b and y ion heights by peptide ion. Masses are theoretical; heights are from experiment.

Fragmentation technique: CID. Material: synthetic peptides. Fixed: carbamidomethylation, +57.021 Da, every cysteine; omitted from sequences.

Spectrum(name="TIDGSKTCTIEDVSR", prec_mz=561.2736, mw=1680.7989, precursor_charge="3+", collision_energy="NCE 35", MZ=[734.341, 605.289, 676.827, 215.139, 539.266, 476.246, 474.219, 482.724, 540.753, 330.166, 718.373, 361.219, 790.883, 490.229, 603.787, 661.301, 964.440, 648.317, 262.151, 359.690, 710.835, 819.421, 432.200, 703.362, 387.187, 863.393, 602.314, 410.214, 1077.525, 303.148, 1080.499, 175.119, 754.351, 979.451, 1206.567, 352.185, 1321.594, 181.113, 1208.594], y=[1000, 71, 70, 52, 30, 26, 13, 13, 13, 12, 11, 8, 8, 7, 7, 7, 7, 6, 5, 5, 5, 5, 4, 4, 4, 4, 4, 4, 3, 3, 2, 1, 1, 1, 1, 1, 1, 1, 1], ann=["y13^2", "y5", "y12^2", "b2", "b10^2", "y4", "b5", "b9^2", "y9^2", "b3", "y6", "y3", "y14^2", "y8^2", "b11^2", "b12^2", "b9", "y11^2", "y2", "y6^2", "b13^2", "y7", "b8^2", "b7", "b4", "b8", "b6", "y7^2", "b10", "y5^2", "y9", "y1", "b14^2", "y8", "b11", "b7^2", "b12", "y3^2", "y10"])

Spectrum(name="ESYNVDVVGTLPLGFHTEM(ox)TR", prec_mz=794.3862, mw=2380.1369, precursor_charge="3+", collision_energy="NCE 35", MZ=[894.951, 738.369, 602.793, 944.485, 837.438, 659.335, 1001.507, 709.858, 1083.038, 1204.578, 593.257, 906.420, 787.903, 994.441, 708.284, 497.724, 963.442, 807.352, 653.292, 1064.490, 494.188, 937.420, 1126.554, 552.245, 1177.573, 790.351, 380.145, 1107.525, 423.202, 1274.626, 554.266, 915.457, 1053.496, 1387.710, 1104.020, 276.167, 979.978, 1317.662, 1475.731, 327.150, 469.213], y=[1000, 665, 201, 159, 143, 107, 107, 101, 65, 64, 50, 38, 27, 20, 19, 16, 16, 15, 12, 9, 8, 7, 6, 6, 4, 4, 4, 4, 3, 3, 3, 2, 2, 2, 2, 1, 1, 1, 1, 1, 1], ann=["y16^2", "y13^2", "y10^2", "y17^2", "y15^2", "y11^2", "y18^2", "y12^2", "y19^2", "y10", "b5", "b8", "y14^2", "y8", "b6", "y8^2", "b9", "b7", "y5", "b10", "b4", "y7", "y20^2", "y4", "b11", "y6", "b3", "y9", "y3", "b12", "y9^2", "b17^2", "b19^2", "b13", "b20^2", "y2", "b18^2", "y11", "y13", "y5^2", "y7^2"])

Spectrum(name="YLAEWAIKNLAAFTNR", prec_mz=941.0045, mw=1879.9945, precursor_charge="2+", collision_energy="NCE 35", MZ=[906.479, 1034.574, 1147.658, 1218.695, 702.891, 679.352, 792.436, 734.351, 608.315, 802.931, 847.435, 1404.775, 537.278, 767.412, 1202.657, 1089.573, 859.473, 1273.694, 390.210, 663.314, 1344.731, 477.234, 1604.854, 975.530, 1491.799, 796.927, 348.192, 574.333, 746.403, 1533.817, 853.949, 277.155, 1706.890, 1592.847, 545.290, 637.351, 289.162, 488.269, 1717.938], y=[1000, 835, 547, 527, 386, 355, 300, 293, 291, 271, 262, 200, 185, 152, 135, 105, 101, 94, 86, 81, 62, 52, 47, 46, 46, 45, 39, 34, 30, 29, 25, 23, 20, 18, 16, 13, 12, 12, 5], ann=["y8", "y9", "y10", "y11", "y12^2", "y6", "y7", "b6", "y5", "y14^2", "b7", "y12", "y4", "y13^2", "b10", "b9", "y15^2", "b11", "y3", "b5", "b12", "b4", "y14", "b8", "b13", "b14^2", "b3", "y10^2", "b13^2", "y13", "b15^2", "b2", "b15", "b14", "b9^2", "b11^2", "y2", "b8^2", "y15"])

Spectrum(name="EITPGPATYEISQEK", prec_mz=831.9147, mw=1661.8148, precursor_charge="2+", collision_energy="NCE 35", MZ=[660.328, 710.851, 1319.648, 491.246, 1165.573, 896.436, 997.484, 733.373, 604.330, 1222.595, 344.182, 583.290, 1172.583, 1420.695, 930.457, 611.801, 1059.499, 767.393, 1259.615, 666.346, 498.256, 1387.674, 404.214, 1068.521, 1516.717, 276.155, 243.134, 595.309, 499.245, 534.764], y=[1000, 315, 154, 39, 37, 29, 27, 22, 19, 15, 14, 13, 12, 11, 7, 7, 6, 5, 4, 4, 3, 3, 3, 2, 2, 1, 1, 1, 1, 1], ann=["y12^2", "y13^2", "y12", "y4", "y10", "y7", "y8", "y6", "y5", "y11", "b3", "y10^2", "b11", "y13", "b9", "y11^2", "b10", "b8", "b12", "b7", "b5", "b13", "y3", "y9", "b14", "y2", "b2", "b6", "y8^2", "y9^2"])

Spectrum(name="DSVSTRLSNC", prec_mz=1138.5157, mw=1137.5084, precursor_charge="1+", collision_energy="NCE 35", MZ=[1023.489, 960.474, 646.315, 846.432, 750.356, 936.457, 837.388, 649.309, 759.400, 493.208, 380.123, 389.167, 490.214], y=[1000, 86, 23, 19, 15, 11, 10, 7, 7, 5, 1, 1, 1], ann=["y9", "b9", "b6", "b8", "y6", "y8", "y7", "y5", "b7", "y4", "y3", "b4", "b5"])

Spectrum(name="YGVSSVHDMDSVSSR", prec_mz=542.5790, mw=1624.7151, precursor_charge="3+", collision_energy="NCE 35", MZ=[653.788, 731.833, 703.322, 221.092, 610.272, 349.183, 535.283, 650.310, 517.222, 682.793, 320.160, 448.251, 566.756, 896.378, 589.743, 488.713, 781.351, 423.193, 407.193, 639.277, 365.680, 1033.437, 976.419, 494.225, 262.151, 325.659, 845.379, 1091.446, 268.145, 730.352, 1178.478, 175.095, 175.119, 593.293, 224.629, 1132.505, 1219.537, 391.179, 1277.547], y=[1000, 744, 547, 167, 152, 131, 93, 90, 81, 80, 75, 61, 60, 43, 43, 31, 30, 25, 24, 23, 15, 14, 11, 10, 10, 8, 7, 7, 7, 7, 6, 6, 6, 5, 3, 1, 1, 1, 1], ann=["y12^2", "y14^2", "y13^2", "b2", "y11^2", "y3", "y5", "y6", "y9^2", "b13^2", "b3", "y4", "y10^2", "y8", "b11^2", "b9^2", "y7", "b8^2", "b4", "b12^2", "b7^2", "y9", "b9", "b5", "y2", "y6^2", "b8", "b10", "y5^2", "b7", "b11", "y3^2", "y1", "b6", "y4^2", "y10", "y11", "y7^2", "b12"])